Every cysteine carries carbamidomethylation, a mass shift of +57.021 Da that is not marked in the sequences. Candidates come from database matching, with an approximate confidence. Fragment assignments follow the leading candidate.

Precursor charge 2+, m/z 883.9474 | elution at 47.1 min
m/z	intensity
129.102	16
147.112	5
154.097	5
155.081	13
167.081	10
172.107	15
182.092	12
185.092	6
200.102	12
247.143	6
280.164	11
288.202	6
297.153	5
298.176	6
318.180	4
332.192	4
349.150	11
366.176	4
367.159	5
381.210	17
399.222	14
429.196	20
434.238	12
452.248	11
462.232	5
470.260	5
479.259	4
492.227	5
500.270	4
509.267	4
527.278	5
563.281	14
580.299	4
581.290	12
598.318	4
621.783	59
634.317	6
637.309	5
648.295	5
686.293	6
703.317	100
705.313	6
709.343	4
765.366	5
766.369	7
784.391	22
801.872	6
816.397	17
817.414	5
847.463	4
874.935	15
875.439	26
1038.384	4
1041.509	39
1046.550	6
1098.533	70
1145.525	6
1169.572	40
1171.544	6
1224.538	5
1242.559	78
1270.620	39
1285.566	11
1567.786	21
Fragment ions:
mz,ion
147.11,y1 +K
332.19,y3 +NA
492.23,y4 +C
703.32,y6 +PN
816.40,y7 +L
1041.51,y9 +PQ
1098.53,y10 +G
1169.57,y11 +A
1270.62,y12 +T
1567.79,y15 +PSL
784.39,y15(2+)
200.10,b2 +QA
297.15,b3 +P
598.32,b6 +SLT
129.10,y1-H2O
686.29,y6-NH3
182.09,b2-H2O
366.18,b4-H2O
367.16,b4-NH3
479.26,b5-H2O
581.29,b6-NH3
709.34,b8-NH3
1046.55,b11-H2O
172.11,a2
874.94,precursor-H2O(2+)
875.44,precursor-NH3(2+)
155.08,internal GP
167.08,internal PS-H2O
185.09,internal PS
280.16,internal PSL-H2O
298.18,internal PSL
399.22,internal PSLT
470.26,internal PSLTA
527.28,internal PSLTAG
Call: QAPSLTAGPQLPNCNAK (very high, 99%)
Modifications: only the fixed ones
Chemical formula: C74H123N23O25S
Theoretical neutral mass: 1765.8781 Da
Backbone bonds with an ion: 11 of 16
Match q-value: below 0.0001
Protein: Ferritin (100122197, A0A7M7R1Q0)
Protein positions: 31-47
Protein's organism: Nasonia vitripennis
Measured neutral mass: 1765.880 Da
Order not shown by the fragments: Q1-A2, S4-L5, P9-Q10, P12-N13, N15-A16

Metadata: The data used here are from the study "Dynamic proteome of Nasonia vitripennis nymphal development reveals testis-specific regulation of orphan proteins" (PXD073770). The analysed material came from Nasonia vitripennis. Proteolytic enzyme: trypsin. Spectra were acquired on Q Exactive HF.